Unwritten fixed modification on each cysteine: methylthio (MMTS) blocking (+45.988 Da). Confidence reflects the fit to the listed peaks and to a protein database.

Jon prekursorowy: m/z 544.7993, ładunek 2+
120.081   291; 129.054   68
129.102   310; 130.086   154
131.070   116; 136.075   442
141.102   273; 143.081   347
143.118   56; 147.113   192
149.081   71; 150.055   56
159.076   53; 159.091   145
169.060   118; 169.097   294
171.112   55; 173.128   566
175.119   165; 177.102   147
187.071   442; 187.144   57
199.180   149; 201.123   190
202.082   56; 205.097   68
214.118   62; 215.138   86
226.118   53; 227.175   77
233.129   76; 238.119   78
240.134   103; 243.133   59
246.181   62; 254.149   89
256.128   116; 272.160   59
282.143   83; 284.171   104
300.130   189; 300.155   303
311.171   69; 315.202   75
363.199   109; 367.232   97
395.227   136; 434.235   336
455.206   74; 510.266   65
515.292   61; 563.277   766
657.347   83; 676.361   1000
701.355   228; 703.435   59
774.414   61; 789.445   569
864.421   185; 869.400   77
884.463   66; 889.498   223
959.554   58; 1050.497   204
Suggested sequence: EGLLLEASTR
Conf.: 99%
Mods: none
Formula: C46H81N13O17
Share of listed intensity explained: 38%
Cleavages seen: 8 of 9
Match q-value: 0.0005
Neutral mass: 1087.584 Da
Ions assigned: y6 = 676.361 | y5 = 563.277 | y7 = 789.445 | b2 = 187.071 | y4 = 434.235 | b3 = 300.155 | y1 = 175.119 | y7(2+) = 395.227 | b2-18 = 169.060 | y3 = 363.199 | y5(2+) = 282.143 | a3 = 272.160 | y9 = 959.554 | a2 = 159.076

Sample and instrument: The origin of the sample is Marchantia polymorpha. The sample was digested using trypsin. Setup: Orbitrap Exploris 480, HCD.